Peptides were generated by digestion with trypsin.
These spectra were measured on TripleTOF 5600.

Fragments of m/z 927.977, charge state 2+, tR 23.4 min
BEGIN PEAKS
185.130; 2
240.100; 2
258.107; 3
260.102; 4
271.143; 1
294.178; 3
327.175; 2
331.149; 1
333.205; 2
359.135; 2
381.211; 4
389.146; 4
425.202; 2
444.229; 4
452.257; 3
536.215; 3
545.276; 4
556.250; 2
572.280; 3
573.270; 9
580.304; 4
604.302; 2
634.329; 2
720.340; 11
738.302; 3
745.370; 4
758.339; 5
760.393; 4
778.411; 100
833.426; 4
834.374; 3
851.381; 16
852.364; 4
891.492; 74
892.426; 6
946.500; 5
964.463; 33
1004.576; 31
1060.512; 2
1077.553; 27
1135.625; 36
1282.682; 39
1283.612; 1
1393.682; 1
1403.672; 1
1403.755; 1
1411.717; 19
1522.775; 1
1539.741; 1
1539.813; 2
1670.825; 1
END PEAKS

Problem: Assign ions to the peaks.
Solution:
* 294.178 = y2+
* 381.211 = y3+
* 452.257 = y4+
* 580.304 = y6+
* 778.411 = y8+
* 891.492 = y9+
* 1004.576 = y10+
* 1135.625 = y11+
* 1282.682 = y12+
* 1411.717 = y13+
* 1539.813 = y14+
* 1670.825 = y15+
* 185.130 = b2+
* 444.229 = b4+
* 573.270 = b5+
* 720.340 = b6+
* 851.381 = b7+
* 964.463 = b8+
* 1077.553 = b9+
* 760.393 = y8-H2O+
* 1522.775 = y14-NH3+
* 556.250 = b5-NH3+
* 1060.512 = b9-NH3+
* 545.276 = a5+
* 240.100 = internal QE-H2O
* 258.107 = internal QE
* 389.146 = internal MQE
* 536.215 = internal MQEF

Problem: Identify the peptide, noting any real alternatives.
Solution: LAMQEFMILPTGAASFK - 99%